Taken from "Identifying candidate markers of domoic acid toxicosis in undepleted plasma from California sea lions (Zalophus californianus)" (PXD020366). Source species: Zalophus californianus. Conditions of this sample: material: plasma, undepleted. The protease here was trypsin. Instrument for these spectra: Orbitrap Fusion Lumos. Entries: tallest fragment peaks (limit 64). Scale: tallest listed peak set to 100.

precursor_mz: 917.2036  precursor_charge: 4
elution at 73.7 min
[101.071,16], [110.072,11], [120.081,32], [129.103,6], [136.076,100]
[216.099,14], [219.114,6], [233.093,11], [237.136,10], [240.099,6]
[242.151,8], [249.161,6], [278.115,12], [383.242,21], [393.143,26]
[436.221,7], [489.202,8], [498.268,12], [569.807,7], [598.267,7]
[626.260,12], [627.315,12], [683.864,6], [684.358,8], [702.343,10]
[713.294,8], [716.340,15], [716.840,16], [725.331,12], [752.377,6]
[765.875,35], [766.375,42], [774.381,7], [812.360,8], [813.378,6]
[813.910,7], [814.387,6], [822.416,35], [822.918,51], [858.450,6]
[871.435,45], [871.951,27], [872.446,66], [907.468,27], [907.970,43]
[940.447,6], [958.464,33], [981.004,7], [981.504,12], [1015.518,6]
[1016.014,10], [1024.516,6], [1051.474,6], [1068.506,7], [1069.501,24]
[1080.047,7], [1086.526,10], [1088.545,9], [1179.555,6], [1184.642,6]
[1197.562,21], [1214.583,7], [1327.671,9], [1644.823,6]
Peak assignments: 101.07 -> immonium Q | 110.07 -> immonium H | 120.08 -> immonium F | 129.10 -> y1-H2O | 136.08 -> immonium Y | 216.10 -> internal SQ | 219.11 -> internal AF | 237.14 -> internal HV | 242.15 -> internal LQ | 278.12 -> b2 | 383.24 -> y3 | 393.14 -> b3 | 436.22 -> y7 2+ | 489.20 -> b4-NH3 | 498.27 -> y4 | 626.26 -> internal PFEDH | 627.32 -> y5 | 716.34 -> b12 2+ | 716.84 -> b12 2+ iso1 | 725.33 -> internal PFEDHV | 765.88 -> b13 2+ | 766.38 -> b13 2+ iso1 | 774.38 -> y6 | 813.91 -> b14-NH3 2+ | 822.42 -> b14 2+ | 822.92 -> b14 2+ iso1 | 871.44 -> y7 | 871.95 -> b15 2+ | 907.47 -> b16 2+ | 907.97 -> b16 2+ iso1 | 958.46 -> y8 | 981.00 -> b17 2+ | 981.50 -> b17 2+ iso1 | 1015.52 -> b18-H2O 2+ | 1016.01 -> b18-NH3 2+ | 1024.52 -> b18 2+ | 1069.50 -> y9-NH3 | 1086.53 -> y9 | 1088.55 -> b19 2+ | 1197.56 -> y10-NH3 | 1214.58 -> y10 | 1327.67 -> y11
Interpretation: YNDLGEEHFRGLVLVAFSQYLQQSPFEDHVK - almost certain, 99%
Chemical formula: C168H245N43O50; Theoretical neutral mass: 3664.7950 Da; Precursor error: -2.7 ppm; Share of listed intensity explained: 80%; Cleavages seen: 19 of 30; Species: Zalophus californianus; Measured neutral mass: 3664.785 Da; Order not shown by the fragments: Y1-N2, L4-L12, H29-K31